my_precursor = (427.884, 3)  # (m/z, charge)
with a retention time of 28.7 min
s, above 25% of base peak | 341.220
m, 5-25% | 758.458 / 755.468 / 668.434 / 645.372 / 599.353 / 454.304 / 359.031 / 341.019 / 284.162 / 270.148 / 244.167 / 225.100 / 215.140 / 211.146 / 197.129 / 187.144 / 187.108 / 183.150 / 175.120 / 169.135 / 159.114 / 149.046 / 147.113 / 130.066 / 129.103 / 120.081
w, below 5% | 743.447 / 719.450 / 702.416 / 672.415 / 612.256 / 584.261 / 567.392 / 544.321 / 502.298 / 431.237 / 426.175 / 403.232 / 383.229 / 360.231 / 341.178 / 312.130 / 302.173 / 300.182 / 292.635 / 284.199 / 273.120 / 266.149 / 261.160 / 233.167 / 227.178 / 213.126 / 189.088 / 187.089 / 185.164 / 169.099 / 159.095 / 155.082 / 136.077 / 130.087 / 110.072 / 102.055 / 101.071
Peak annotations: [(175.120, "y1"), (403.232, "y3"), (502.298, "y4"), (599.353, "y5"), (300.182, "y5++"), (225.100, "b2"), (312.130, "b3"), (426.175, "b4"), (612.256, "b5"), (273.120, "y2-NH3"), (584.261, "a5"), (110.072, "Imm-H")]
Interpretation: SHSNWAPVIDR, probability 90%
Mods: none
Chemical formula: C56H84N18O17
Share of listed intensity explained: 15%
Backbone bonds with an ion: 8 of 10
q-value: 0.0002
Taxon: Saccharomyces cerevisiae
Precursor neutral mass: 1280.630 Da
Order not shown by the fragments: S1-H2, I9-D10

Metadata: In terms of species, the sample is from Saccharomyces cerevisiae. Sample conditions: material: mitochondria; genotype: wild type; method: Orbitrap Exploris 480, DDA positive mode. The sample was digested using trypsin. The data were collected using HCD fragmentation.